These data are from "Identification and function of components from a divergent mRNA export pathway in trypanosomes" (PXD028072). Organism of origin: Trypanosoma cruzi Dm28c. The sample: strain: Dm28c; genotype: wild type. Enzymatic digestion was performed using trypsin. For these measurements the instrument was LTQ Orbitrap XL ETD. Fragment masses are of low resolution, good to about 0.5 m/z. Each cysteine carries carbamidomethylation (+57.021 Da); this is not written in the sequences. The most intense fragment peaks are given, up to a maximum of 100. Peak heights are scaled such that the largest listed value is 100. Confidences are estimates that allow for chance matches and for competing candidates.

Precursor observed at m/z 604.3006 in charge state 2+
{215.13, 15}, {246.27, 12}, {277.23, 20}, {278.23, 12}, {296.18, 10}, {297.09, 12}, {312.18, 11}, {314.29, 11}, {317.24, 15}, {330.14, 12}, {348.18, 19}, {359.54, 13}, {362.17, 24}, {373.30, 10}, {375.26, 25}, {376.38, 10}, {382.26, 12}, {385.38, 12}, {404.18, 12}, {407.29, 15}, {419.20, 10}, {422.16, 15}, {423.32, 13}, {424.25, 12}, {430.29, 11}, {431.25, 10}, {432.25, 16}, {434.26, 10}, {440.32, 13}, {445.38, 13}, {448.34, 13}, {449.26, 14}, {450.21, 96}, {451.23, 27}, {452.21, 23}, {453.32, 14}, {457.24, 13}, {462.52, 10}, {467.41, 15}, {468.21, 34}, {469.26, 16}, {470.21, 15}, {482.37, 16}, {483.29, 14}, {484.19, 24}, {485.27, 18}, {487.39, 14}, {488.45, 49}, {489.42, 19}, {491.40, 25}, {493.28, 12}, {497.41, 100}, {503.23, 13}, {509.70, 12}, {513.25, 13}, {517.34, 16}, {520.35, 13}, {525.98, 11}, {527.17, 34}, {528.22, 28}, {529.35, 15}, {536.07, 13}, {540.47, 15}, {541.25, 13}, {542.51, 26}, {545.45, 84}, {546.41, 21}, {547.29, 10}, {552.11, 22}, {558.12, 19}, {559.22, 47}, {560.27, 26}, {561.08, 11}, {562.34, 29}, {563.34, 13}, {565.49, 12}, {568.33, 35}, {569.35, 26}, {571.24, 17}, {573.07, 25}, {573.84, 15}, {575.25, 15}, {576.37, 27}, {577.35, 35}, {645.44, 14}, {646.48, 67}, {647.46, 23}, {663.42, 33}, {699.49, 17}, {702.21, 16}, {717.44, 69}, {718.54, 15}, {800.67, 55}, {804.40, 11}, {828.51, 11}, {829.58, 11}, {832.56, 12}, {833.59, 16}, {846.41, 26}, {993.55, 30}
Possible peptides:
* DVFEATGLEAR (99%)
Monoisotopic mass: 1206.5881 Da
Bonds covered: 8 of 10
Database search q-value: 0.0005
Stretches of unproven order: D1-V2, A10-R11
Fragment matches:
246.27,y2
375.26,y3
488.45,y4
545.45,y5
646.48,y6
717.44,y7
993.55,y9
497.41,y9++
215.13,b2
362.17,b3
491.40,b4
562.34,b5
663.42,b6
833.59,b8
699.49,y7-H2O
828.51,y8-H2O
489.42,y4 isotope
546.41,y5 isotope
563.34,b5 isotope
647.46,y6 isotope
718.54,y7 isotope